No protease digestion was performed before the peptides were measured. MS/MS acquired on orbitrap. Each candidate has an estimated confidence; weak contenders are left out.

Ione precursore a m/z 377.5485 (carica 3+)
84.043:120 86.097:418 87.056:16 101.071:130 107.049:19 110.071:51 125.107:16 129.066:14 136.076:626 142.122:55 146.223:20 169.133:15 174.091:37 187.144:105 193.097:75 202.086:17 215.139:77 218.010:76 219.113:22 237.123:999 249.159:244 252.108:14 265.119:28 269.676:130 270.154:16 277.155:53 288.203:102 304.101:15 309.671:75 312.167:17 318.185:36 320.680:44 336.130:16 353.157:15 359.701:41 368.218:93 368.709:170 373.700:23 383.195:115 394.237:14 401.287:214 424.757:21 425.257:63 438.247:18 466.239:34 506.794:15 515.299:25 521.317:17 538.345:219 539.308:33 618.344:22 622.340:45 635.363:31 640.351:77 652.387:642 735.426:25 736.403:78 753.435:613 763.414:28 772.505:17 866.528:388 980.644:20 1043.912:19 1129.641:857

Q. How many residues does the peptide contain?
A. The peptide has 9 residues.

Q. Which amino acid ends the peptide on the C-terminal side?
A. Leucine or isoleucine, symbol L/I.

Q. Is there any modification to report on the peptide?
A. Nope.

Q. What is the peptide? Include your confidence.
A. TYLTNHLRL (99%)

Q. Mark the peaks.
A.
86.097 immonium L/I
87.056 immonium N
110.071 immonium H
136.076 immonium Y
187.144 internal LT-28
215.139 internal LT
237.123 a2
249.159 internal YL-28
252.108 internal NH
265.119 b2
269.676 y4^2
277.155 internal YL
288.203 y2
318.185 y5-17^2
353.157 internal TNH
368.218 y6-18^2
368.709 y6-17^2
401.287 y3
424.757 y7-18^2
466.239 internal LTNH
515.299 y8^2
521.317 y4-17
538.345 y4
635.363 y5-17
652.387 y5
735.426 y6-18
736.403 y6-17
753.435 y6
866.528 y7